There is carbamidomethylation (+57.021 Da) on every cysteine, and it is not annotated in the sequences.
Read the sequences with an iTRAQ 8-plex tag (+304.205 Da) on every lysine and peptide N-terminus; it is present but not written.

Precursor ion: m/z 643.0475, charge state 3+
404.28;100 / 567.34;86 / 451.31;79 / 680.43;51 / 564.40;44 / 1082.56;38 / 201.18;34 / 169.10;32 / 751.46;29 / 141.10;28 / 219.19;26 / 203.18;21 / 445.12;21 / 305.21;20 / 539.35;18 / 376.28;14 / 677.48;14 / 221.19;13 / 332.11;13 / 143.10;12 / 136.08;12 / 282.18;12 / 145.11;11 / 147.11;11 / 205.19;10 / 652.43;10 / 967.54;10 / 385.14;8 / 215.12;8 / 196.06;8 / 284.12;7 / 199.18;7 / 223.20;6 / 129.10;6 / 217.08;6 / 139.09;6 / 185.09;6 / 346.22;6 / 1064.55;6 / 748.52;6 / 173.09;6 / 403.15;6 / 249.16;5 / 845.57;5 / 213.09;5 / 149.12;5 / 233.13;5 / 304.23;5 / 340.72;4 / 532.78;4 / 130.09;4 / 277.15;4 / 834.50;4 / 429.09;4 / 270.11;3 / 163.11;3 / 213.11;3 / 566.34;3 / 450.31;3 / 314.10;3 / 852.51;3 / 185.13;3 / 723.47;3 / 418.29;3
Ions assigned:
| m/z | ion |
|---|---|
| 136.08 | immonium Y |
| 141.10 | int. PA-CO |
| 169.10 | int. PA |
| 173.09 | int. AT |
| 185.09 | int. DP-CO |
| 185.13 | int. LA |
| 213.09 | int. DP |
| 217.08 | int. TD |
| 249.16 | int. YL-CO |
| 277.15 | int. YL |
| 282.18 | int. PAL |
| 284.12 | int. DPA |
| 305.21 | intact tag |
| 314.10 | int. TDD-H2O |
| 332.11 | int. TDD |
| 376.28 | a1 |
| 403.15 | int. ATDD |
| 404.28 | b1 |
| 451.31 | y1 |
| 539.35 | a2 |
| 564.40 | y2 |
| 567.34 | b2 |
| 652.43 | a3 |
| 677.48 | y3 |
| 680.43 | b3 |
| 723.47 | a4 |
| 748.52 | y4 |
| 751.46 | b4 |
| 834.50 | b5-H2O |
| 845.57 | y5 |
| 852.51 | b5 |
| 967.54 | b6 |
| 1064.55 | b7-H2O |
| 1082.56 | b7 |
Best candidate: VYLATDDPALLK (prob. 99%)
Mods: only the fixed ones; Formula: C75[13C]14H147N19[15N]2O25; Calculated mass: 1926.1287 Da; Precursor error: -4.2 ppm; Backbone bonds with an ion: 11 of 11; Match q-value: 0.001; Neutral mass: 1926.121 Da; Order taken from the database: none

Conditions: The origin of the sample is Rattus rattus. Proteins digested, iTRAQ 8-plex labelled, pooled, fractionated by liquid chromatography (fractions each run separately), analysed by LC-MS/MS on LTQ Orbitrap Velos. Sample conditions: material: INS-1E insulinoma cells; strain: INS-1E. The enzyme used for digestion was trypsin. Note that the data were acquired on LTQ Orbitrap Velos with HCD fragmentation.